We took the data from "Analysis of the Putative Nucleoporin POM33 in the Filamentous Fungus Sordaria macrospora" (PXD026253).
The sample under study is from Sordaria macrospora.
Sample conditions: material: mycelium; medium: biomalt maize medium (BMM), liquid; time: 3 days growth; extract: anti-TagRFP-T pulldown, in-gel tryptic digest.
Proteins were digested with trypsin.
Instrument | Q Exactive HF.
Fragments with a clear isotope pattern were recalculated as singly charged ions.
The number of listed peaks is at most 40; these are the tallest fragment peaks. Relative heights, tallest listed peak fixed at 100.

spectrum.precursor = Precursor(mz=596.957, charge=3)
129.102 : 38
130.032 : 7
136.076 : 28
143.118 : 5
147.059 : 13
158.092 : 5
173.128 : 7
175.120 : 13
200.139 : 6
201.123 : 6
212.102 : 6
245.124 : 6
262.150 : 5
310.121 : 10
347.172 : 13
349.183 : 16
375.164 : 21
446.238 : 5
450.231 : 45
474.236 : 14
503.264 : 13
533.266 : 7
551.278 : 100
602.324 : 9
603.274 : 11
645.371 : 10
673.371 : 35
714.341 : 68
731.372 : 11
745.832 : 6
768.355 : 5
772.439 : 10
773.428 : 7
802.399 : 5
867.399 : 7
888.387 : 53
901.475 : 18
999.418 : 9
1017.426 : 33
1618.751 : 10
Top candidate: VAKPGGYVEC(+71.04)YTTSSR
Match confidence: probable
PTMs: propionamide on C10
Molecular formula: C77H121N21O26S
Calculated mass: 1787.8512 Da
Explained intensity: 78%
Cleavages seen: 11 of 15
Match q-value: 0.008
Peak annotations:
136.076,imm(Y)
143.118,a2
158.092,y1-NH3
175.120,y1
200.139,int AK
212.102,int PGG
245.124,y2-NH3
262.150,y2
349.183,y3
375.164,int PGGY
450.231,y4
474.236,int PGGYV
533.266,y5-H2O
551.278,y5
603.274,int PGGYVE
645.371,a7
673.371,b7
714.341,y6
745.832,y13++
772.439,b8
888.387,y7
901.475,b9
999.418,y8-H2O
1017.426,y8
1618.751,y14